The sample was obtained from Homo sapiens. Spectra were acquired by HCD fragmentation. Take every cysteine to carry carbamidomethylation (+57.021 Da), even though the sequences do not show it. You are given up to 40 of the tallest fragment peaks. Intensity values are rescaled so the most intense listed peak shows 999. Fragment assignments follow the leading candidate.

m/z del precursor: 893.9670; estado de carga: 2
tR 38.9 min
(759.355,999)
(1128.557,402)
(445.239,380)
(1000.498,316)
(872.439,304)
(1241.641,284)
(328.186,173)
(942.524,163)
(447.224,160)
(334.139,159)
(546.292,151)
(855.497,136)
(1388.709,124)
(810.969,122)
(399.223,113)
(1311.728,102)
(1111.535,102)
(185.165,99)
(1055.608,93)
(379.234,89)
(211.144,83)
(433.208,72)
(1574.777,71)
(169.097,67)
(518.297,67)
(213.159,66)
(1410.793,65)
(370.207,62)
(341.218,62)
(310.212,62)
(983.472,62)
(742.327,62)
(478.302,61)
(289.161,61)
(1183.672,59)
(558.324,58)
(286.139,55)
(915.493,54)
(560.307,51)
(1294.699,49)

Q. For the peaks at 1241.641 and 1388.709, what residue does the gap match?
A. The match is phenylalanine (F): gap 147.068, residue mass 147.068.

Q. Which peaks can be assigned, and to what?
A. 289.161 y2 | 759.355 y6 | 872.439 y7 | 1000.498 y8 | 1128.557 y9 | 1241.641 y10 | 1388.709 y11 | 1574.777 y13 | 213.159 b2 | 328.186 b3 | 399.223 b4 | 546.292 b5 | 915.493 b8 | 742.327 y6-NH3 | 983.472 y8-NH3 | 1111.535 y9-NH3 | 185.165 a2 | 518.297 a5 | 211.144 int. LP | 286.139 int. VDA | 334.139 int. DAF | 370.207 int. LQQ | 433.208 int. VDAF | 447.224 int. DAFL

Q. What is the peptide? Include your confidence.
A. IVDAFLQQLPNCVNR - 0.99